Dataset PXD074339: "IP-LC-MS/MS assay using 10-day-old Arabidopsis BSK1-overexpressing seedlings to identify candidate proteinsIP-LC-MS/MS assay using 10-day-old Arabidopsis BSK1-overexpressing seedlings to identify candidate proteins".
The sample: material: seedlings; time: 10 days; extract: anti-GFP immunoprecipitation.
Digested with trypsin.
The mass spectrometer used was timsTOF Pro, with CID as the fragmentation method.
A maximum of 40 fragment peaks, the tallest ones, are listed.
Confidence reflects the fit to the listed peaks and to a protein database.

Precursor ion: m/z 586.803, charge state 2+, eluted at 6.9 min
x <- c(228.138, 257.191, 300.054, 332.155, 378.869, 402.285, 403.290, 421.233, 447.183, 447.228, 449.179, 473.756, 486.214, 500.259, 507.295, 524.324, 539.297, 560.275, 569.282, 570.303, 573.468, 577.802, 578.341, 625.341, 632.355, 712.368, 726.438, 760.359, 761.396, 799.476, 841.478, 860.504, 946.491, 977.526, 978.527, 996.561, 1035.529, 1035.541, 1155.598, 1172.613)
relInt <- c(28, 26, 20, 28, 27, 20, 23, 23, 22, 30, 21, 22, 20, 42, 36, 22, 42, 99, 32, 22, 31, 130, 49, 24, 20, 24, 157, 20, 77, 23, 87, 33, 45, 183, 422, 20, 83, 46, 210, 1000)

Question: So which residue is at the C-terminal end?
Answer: It is arginine (R).

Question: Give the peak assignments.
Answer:
- y4, 500.259
- y6 +LI, 726.438
- y7++ +D, 421.233
- y8 +H, 978.527
- y9 +G, 1035.529
- b3 +HGH, 332.155
- b4 +D, 447.183
- b8-H2O++, 447.228
- parent-H2O++, 577.802

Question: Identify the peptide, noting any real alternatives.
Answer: HGHDLITHSR 99%

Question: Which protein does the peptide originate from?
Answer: Arogenate dehydrogenase 2, chloroplastic (TYRAAT2, Q9LMR3), residues 80 to 89 (shared; other genes: 1).